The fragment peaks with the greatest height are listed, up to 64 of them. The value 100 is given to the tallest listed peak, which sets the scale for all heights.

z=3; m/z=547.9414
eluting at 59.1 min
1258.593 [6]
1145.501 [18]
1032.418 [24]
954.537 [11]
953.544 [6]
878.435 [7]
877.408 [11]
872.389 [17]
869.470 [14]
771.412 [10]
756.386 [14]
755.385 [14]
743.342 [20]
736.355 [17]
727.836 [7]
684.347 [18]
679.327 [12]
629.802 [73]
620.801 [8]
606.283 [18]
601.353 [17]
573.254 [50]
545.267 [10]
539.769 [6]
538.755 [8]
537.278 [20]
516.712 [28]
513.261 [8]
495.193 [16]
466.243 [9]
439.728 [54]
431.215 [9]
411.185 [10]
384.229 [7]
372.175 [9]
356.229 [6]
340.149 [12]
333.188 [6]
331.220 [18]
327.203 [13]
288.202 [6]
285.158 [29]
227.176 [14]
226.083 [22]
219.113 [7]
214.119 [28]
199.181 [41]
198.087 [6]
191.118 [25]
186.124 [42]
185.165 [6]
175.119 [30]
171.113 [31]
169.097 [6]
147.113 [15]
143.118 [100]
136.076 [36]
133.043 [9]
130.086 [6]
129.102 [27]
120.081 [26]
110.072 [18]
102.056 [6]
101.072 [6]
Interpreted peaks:
- y1 +R, 175.119
- y5, 606.283
- y6 +H, 743.342
- y6++, 372.175
- y7 +E, 872.389
- y8 +C[+57.0215], 1032.418
- y8++, 516.712
- y9 +L, 1145.501
- y9++, 573.254
- y10 +I, 1258.593
- y10++, 629.802
- y11++ +V, 679.327
- y12++ +N, 736.355
- b2 +GI, 171.113
- b3 +N, 285.158
- b4 +V, 384.229
- y10-H2O++, 620.801
- y12-NH3++, 727.836
- a2, 143.118
- a4, 356.229
- int NV-CO, 186.124
- int IL-CO, 199.181
- int NV, 214.119
- int IL, 227.176
- int INV, 327.203
- immonium E, 102.056
- immonium H, 110.072
- immonium C(cam), 133.043
Best match: GINVILC[+57.0215]EHSNTER (almost certain)
Modifications: carbamidomethylation on C7
Formula: C67H112N22O24S
Protein match: NIF3-like protein 1 (Nif3l1, Q9EQ80)
Location: 330-343
Observed mass: 1640.802 Da

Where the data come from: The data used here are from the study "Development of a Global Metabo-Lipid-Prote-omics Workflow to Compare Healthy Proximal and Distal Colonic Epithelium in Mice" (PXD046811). Taxonomy: Mus musculus. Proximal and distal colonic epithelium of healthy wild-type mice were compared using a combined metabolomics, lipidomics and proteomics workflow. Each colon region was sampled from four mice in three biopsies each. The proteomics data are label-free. Proteins were cut into peptides with trypsin. The spectra come from Q Exactive HF-X, and fragmentation was by HCD.